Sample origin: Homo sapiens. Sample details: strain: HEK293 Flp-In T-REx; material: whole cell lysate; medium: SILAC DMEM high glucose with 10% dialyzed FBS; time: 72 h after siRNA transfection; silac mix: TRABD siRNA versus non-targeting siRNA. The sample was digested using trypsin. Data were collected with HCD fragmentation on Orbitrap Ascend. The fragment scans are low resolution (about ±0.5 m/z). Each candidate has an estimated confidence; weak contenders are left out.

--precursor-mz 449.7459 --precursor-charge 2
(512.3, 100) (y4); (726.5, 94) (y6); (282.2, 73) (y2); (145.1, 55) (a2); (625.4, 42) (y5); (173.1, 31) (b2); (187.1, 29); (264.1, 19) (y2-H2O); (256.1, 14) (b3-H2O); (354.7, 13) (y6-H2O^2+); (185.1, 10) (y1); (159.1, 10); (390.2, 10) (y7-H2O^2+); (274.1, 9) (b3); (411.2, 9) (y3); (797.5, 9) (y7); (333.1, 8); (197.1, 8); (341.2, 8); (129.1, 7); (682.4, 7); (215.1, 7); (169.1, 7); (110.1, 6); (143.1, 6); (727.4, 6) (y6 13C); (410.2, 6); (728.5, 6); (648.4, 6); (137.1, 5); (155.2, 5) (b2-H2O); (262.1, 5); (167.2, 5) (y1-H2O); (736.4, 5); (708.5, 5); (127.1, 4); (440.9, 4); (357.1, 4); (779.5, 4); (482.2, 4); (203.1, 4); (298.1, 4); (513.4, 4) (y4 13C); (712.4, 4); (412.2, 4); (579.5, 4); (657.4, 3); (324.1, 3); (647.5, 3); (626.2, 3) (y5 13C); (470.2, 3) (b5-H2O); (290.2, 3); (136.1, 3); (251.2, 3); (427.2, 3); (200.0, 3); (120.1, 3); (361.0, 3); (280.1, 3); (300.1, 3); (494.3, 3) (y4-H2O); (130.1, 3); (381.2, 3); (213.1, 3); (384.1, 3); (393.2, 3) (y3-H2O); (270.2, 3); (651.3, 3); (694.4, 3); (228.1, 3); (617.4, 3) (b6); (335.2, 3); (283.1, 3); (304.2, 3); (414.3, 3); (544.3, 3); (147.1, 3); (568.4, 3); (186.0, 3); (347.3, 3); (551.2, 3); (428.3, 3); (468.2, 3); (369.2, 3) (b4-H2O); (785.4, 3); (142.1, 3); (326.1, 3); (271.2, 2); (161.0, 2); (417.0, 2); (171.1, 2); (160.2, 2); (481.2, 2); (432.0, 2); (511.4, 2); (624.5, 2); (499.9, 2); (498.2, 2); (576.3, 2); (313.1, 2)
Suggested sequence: TATITEPR[Label:13C(6)15N(4)]
Match confidence: 0.99
Formula: C31[13C]6H65N7[15N]4O14
Theoretical neutral mass: 897.4795 Da
Precursor mass error: -2.5 ppm
Matched intensity: 63%
Cleavages seen: 7 of 7
Taxon: Homo sapiens
Measured neutral mass: 897.477 Da